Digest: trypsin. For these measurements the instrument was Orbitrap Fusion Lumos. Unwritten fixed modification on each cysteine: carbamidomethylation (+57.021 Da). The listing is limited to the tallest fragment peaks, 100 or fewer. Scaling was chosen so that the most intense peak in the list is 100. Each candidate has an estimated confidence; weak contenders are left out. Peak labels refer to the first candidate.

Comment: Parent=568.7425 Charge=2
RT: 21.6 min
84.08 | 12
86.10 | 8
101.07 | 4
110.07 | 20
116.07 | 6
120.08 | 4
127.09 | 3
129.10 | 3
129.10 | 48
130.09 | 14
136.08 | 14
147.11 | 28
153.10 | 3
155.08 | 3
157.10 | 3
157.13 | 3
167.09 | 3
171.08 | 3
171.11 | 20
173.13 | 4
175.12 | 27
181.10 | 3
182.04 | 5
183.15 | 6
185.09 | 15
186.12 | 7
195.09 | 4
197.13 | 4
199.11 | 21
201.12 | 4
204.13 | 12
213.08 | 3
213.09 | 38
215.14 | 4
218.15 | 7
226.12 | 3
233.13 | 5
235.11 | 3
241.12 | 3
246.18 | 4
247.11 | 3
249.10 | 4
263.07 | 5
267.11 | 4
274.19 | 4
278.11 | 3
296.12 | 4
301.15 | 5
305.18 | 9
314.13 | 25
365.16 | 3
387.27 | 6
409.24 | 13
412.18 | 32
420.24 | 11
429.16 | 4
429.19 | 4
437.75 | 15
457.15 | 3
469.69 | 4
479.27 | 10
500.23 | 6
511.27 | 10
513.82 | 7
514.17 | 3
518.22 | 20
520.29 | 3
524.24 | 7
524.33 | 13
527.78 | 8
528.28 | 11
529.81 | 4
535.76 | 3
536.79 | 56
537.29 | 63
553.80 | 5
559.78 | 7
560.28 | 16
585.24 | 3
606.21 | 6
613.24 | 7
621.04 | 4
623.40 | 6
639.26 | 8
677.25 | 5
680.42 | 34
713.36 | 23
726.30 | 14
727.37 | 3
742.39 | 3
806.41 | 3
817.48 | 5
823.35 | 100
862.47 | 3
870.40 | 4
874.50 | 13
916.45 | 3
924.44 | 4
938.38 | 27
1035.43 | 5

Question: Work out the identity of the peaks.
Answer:
y1 +K: 147.11
y4 +M(+15.99)ET: 524.24
y5 +D: 639.26
y6 +S: 726.30
y7 +P: 823.35
y7^2+: 412.18
y8 +D: 938.38
y8^2+: 469.69
y9 +P: 1035.43
y9^2+: 518.22
b2 +TP: 199.11
b3 +D: 314.13
b6 +PSD: 613.24
y1-18: 129.10
y1-17: 130.09
b2-18: 181.10
b3-18: 296.12
a2: 171.11
internal PSDM(+15.99)ET: 677.25
immonium K-17: 84.08

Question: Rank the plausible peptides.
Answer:
#1 TPDPSDM(+15.99)ETK 99%
Likely interfering peptide: DM(+15.99)GHGVHLVR, 2+, precursor 568.78. Ions: y1 175.12, b2 263.07, y2 274.19, y3 387.27, b4 457.15, b5 514.17, y4 524.33, y5 623.40, y6 680.42, y7 817.48, y8 874.50